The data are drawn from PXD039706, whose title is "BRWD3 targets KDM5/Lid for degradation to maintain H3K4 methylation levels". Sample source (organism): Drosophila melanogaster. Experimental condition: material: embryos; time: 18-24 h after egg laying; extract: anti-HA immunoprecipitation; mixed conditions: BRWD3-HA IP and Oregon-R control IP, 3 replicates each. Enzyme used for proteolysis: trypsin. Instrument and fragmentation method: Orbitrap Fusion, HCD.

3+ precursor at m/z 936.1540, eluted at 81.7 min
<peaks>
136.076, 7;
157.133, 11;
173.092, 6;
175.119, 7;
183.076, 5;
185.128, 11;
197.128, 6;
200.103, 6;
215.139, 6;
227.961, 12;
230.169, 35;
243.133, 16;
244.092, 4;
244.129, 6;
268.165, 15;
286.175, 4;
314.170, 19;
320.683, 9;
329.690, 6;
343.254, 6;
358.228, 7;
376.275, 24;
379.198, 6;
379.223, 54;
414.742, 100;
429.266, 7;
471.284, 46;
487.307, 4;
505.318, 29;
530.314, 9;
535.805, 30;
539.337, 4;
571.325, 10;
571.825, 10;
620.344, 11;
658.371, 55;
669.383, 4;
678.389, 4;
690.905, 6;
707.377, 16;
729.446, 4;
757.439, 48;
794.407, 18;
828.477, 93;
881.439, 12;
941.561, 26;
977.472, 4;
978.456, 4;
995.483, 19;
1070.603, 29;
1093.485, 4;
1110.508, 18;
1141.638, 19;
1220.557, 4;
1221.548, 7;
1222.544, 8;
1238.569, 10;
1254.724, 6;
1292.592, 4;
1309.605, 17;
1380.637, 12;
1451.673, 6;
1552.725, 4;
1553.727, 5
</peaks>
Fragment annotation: y1 376.275, y2 505.318, y3 620.344, y4 707.377, y5 794.407, y6 881.439, y7 995.483, y8 1110.508, y9 1238.569, y10 1309.605, y11 1380.637, y12 1451.673, y13 1552.725, b1 358.228, b2 429.266, b3 530.314, b4 658.371, b5 757.439, b6 828.477, b7 941.561, b8 1070.603, b9 1141.638, b10 1254.724, y2-H2O 487.307, y7-H2O 977.472, y7-NH3 978.456, y8-NH3 1093.485, y9-H2O 1220.557, y9-NH3 1221.548, a5 729.446, internal AL-CO 157.133, internal AT 173.092, internal AL 185.128, internal LT-H2O 197.128, internal AQ 200.103, internal LT 215.139, internal LE 243.133, internal QD 244.092, internal TAA 244.129, internal ALT-H2O 268.165, internal ALT 286.175, internal ALE 314.170, whole tag 230.169, y9-NH3 M+1 1222.544, y13 M+1 1553.727
Putative peptide: (tmt)-QATQVALEALTAAAQDNSSSDEK(tmt) - 0.99
Modifications: a TMT 6/10/11-plex tag on the N-terminus and a TMT 6/10/11-plex tag on K23
Elemental formula: C111[13C]8H198N30[15N]2O45
Precursor mass error: +0.1 ppm
Bond coverage: 22 of 22
Protein match: T-complex protein 1 subunit beta (CCT2, Q9W392)
Protein's organism: Drosophila melanogaster
Precursor neutral mass: 2805.440 Da
Order taken from the database: none